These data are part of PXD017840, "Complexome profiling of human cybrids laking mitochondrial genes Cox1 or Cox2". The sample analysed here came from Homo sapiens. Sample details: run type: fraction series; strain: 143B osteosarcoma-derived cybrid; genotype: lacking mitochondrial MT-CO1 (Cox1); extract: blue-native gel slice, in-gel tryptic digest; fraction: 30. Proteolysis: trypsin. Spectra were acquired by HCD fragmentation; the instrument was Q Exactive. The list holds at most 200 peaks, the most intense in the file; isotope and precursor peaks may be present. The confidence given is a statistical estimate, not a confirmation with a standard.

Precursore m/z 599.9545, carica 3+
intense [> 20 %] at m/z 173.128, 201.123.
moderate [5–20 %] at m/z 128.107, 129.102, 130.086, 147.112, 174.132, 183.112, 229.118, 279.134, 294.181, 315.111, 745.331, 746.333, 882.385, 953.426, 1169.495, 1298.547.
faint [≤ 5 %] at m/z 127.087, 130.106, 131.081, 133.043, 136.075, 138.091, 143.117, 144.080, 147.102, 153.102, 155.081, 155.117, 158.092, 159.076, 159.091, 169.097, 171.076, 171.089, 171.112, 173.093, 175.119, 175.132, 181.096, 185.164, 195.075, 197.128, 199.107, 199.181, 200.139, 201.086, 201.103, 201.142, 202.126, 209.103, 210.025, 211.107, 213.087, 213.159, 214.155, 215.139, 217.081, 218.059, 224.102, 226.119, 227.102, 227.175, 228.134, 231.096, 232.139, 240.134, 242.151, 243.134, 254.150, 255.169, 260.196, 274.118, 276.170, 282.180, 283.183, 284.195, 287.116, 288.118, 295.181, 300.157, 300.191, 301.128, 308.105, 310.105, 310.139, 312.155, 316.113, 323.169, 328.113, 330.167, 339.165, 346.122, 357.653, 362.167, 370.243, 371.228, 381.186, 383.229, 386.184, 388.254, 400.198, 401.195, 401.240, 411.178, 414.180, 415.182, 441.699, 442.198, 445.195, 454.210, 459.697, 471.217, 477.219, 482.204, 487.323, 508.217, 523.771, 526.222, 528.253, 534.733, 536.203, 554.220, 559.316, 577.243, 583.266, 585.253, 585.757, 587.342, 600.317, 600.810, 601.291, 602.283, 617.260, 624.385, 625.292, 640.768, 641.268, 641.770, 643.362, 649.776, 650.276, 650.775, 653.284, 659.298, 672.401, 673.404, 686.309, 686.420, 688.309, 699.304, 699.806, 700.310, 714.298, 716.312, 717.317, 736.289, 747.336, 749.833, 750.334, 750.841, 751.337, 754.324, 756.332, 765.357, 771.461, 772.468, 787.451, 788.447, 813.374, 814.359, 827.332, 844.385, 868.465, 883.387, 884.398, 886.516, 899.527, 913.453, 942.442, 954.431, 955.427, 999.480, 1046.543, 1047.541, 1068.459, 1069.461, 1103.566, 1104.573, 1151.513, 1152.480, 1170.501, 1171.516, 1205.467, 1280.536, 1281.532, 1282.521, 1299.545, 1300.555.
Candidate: SLVTVETDAHGSFC[Carbamidomethyl]FK (0.99)
Elemental formula: C79H120N20O26S
Calculated mass: 1796.8403 Da
Precursor error: +0.7 ppm
Intensity explained: 62%
Bonds covered: 13 of 15
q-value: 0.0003
Peak annotations:
129.102  y1-H2O
130.086  y1-NH3
130.106  y1-H2O isotope
133.043  immonium C(cam)
147.112  y1
173.128  a2
174.132  a2 isotope
183.112  b2-H2O
185.164  int LV-CO
201.123  b2
202.126  b2 isotope
209.103  int AH
211.107  int VE-H2O
213.087  int ET-H2O
213.159  int LV
217.081  int TD
229.118  int VE
231.096  int ET
276.170  y2-H2O
282.180  b3-H2O
283.183  b3-H2O isotope
288.118  int TDA
294.181  y2
295.181  y2 isotope
300.191  b3
308.105  int FC[Carbamidomethyl]
312.155  int TVE-H2O
328.113  int ETD-H2O
330.167  int TVE
346.122  int ETD
383.229  b4-H2O
401.240  b4
441.699  y7²⁺
442.198  y7²⁺ isotope
445.195  int VETD
454.210  y3
477.219  y8²⁺
526.222  y9-NH3²⁺
534.733  y9²⁺
583.266  y4-H2O
585.253  y10²⁺
585.757  y10²⁺ isotope
640.768  y11-H2O²⁺
641.268  y11-H2O²⁺ isotope
641.770  y11-H2O²⁺ 2nd isotope
649.776  y11²⁺
650.276  y11²⁺ isotope
650.775  y11²⁺ 2nd isotope
688.309  y5
699.304  y12²⁺
699.806  y12²⁺ isotope
700.310  y12²⁺ 2nd isotope
745.331  y6
746.333  y6 isotope
747.336  y6 2nd isotope
749.833  y13²⁺
750.334  y13²⁺ isotope
750.841  y13²⁺ 2nd isotope
751.337  y13²⁺ 3rd isotope
882.385  y7
883.387  y7 isotope
884.398  y7 2nd isotope
953.426  y8
954.431  y8 isotope
955.427  y8 2nd isotope
1068.459  y9
1069.461  y9 isotope
1152.480  y10-NH3
1169.495  y10
1170.501  y10 isotope
1280.536  y11-H2O
1281.532  y11-H2O isotope
1298.547  y11
1299.545  y11 isotope
1300.555  y11 2nd isotope